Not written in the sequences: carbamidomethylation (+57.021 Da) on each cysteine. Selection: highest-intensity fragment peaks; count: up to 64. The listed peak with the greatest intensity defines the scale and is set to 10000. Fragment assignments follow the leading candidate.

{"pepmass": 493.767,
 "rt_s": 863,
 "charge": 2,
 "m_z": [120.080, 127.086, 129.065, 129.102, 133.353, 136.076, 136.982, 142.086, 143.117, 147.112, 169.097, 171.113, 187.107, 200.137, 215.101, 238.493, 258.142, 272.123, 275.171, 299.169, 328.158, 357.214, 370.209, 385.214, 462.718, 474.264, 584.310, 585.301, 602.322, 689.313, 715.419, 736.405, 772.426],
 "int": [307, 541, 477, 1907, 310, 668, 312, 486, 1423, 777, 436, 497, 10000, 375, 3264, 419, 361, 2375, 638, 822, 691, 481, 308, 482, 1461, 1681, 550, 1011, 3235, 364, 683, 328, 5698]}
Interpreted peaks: 147.112 -> y1 +K | 275.171 -> y2 +Q | 474.264 -> y4 +AQ | 602.322 -> y5 +Q | 772.426 -> y7 +GI | 215.101 -> b2 +DV | 272.123 -> b3 +G | 129.102 -> y1-H2O | 258.142 -> y2-NH3 | 585.301 -> y5-NH3 | 187.107 -> a2 | 143.117 -> int(GI-CO) | 171.113 -> int(GI) | 299.169 -> int(GIQ) | 328.158 -> int(QAQ) | 370.209 -> int(GIQA)
Peptide call: DVGIQAQQK [confident]
Elemental formula: C41H71N13O15; Theoretical neutral mass: 985.5193 Da; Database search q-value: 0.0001; Measured neutral mass: 985.519 Da; Residues the ladder does not order: D1-V2, A6-Q7

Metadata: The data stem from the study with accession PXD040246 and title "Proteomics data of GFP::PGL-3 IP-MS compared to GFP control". The sample originates from Caenorhabditis elegans. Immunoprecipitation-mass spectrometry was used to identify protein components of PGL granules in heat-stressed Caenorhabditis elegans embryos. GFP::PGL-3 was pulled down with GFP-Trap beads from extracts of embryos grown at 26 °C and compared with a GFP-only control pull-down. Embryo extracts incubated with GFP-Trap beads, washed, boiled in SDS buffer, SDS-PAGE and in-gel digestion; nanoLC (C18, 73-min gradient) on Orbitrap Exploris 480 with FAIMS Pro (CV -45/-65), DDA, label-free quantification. The proteins were cleaved with trypsin. Instrument and fragmentation method: Orbitrap Exploris 480, HCD.